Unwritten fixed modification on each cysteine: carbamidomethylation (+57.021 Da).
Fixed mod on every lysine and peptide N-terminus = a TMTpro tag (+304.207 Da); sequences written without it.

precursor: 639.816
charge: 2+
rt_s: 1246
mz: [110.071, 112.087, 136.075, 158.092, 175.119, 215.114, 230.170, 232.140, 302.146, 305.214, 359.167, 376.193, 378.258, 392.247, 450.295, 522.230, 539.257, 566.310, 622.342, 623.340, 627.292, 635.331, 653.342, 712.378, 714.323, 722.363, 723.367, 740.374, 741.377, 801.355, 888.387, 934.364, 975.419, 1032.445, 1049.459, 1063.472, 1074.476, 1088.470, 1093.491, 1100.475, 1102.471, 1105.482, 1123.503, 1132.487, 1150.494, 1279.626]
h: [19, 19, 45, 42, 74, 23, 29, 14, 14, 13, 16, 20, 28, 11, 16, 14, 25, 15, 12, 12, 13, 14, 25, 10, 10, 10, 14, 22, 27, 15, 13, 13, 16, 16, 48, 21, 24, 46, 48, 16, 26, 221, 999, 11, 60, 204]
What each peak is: 112.09 = immonium R-NH3, 136.08 = immonium Y, 158.09 = y1-NH3, 175.12 = y1, 215.11 = y2-NH3, 232.14 = y2, 302.15 = y3-NH3, 305.21 = intact tag, 359.17 = y4-NH3, 376.19 = y4, 392.25 = b1, 522.23 = y5-NH3, 539.26 = y5, 566.31 = b3, 635.33 = b4-H2O, 653.34 = b4, 712.38 = a5, 722.36 = b5-H2O, 740.37 = b5
Call: SSSSSYGSGR - 99%
Calculated monoisotopic mass: 1277.6172 Da
Bond coverage: 7 of 9
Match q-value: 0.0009
Measured neutral mass: 1277.617 Da
Peptide ends: one end was not made by the enzyme
Residues the ladder does not order: G7-S8

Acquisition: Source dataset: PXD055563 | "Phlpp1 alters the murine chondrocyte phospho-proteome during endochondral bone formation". Sample: Mus musculus. Sample details: material: chondrocytes; extract: total protein (unenriched); fraction: 06. Peptides were produced with trypsin as the protease. The mass spectrometer was Orbitrap Fusion Lumos.